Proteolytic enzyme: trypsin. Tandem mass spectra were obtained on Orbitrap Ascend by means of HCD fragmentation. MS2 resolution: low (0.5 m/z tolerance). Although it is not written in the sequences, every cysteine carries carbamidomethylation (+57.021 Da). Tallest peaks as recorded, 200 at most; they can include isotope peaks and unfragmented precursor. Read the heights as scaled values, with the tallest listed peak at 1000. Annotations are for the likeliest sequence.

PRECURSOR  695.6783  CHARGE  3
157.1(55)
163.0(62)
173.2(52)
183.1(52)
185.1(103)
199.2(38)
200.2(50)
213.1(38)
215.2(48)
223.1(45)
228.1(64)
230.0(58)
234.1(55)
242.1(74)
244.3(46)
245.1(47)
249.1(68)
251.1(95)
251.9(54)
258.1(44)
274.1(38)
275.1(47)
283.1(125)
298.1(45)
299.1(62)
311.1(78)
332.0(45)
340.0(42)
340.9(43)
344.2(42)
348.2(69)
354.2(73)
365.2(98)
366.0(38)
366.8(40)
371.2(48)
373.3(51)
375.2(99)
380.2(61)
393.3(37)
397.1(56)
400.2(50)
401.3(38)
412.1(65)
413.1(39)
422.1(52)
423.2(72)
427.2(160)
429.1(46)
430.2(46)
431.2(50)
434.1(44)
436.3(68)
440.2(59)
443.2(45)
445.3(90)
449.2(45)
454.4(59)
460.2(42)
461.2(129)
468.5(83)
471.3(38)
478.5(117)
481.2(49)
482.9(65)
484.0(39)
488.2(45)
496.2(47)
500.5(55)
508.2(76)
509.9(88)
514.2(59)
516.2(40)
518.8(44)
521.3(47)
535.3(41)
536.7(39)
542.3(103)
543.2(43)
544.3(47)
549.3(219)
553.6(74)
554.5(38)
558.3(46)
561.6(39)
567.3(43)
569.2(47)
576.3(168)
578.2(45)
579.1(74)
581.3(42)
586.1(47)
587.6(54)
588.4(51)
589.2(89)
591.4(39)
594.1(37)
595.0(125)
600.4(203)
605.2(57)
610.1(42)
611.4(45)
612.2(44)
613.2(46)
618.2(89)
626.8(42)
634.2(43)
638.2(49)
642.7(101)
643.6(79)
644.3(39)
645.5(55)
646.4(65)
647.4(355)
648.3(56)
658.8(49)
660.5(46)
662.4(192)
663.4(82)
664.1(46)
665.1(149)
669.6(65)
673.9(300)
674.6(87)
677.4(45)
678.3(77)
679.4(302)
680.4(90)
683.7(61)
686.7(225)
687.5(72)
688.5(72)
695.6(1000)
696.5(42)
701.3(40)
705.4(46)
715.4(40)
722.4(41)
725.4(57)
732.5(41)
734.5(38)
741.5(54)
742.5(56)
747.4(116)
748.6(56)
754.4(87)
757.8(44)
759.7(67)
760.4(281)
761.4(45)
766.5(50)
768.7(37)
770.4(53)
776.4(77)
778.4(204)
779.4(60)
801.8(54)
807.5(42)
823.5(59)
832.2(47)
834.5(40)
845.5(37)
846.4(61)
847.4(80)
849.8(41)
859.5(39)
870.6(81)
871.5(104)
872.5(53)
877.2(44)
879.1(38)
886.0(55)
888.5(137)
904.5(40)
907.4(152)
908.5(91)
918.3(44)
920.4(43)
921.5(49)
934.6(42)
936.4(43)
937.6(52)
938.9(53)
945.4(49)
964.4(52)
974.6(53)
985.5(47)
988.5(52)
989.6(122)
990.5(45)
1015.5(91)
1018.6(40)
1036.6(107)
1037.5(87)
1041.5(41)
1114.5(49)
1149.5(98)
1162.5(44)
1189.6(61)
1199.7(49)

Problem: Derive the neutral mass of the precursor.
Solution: A neutral mass of 2084.013 Da follows from (m/z − 1.00728) × 3.

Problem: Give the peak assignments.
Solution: 647.4 y5 | 760.4 y6 | 549.3 b5 | 662.4 b6 | 576.3 y4 | 888.5 y7 | 461.2 y3 | 989.6 y8 | 185.1 y1 | 1149.5 y9 | 365.2 b3 | 251.1 b2 | 776.4 b7 | 348.2 y2 | 648.3 y5 isotope | 990.5 y8 isotope | 223.1 a2 | 761.4 y6 isotope

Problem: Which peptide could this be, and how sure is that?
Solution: IHNLALNCCTQLADLYR(+10.01)
Confidence in the match: near certain, 99%
Not ruled out: none close

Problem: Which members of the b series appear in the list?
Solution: b2, b3, b5, b6 and b7.

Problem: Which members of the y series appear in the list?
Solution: y1, y2, y3, y4, y5, y6, y7, y8 and y9.

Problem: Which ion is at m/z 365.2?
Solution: m/z 365.2 corresponds to b3, i.e. the first 3 residues (IHN), charge 1+.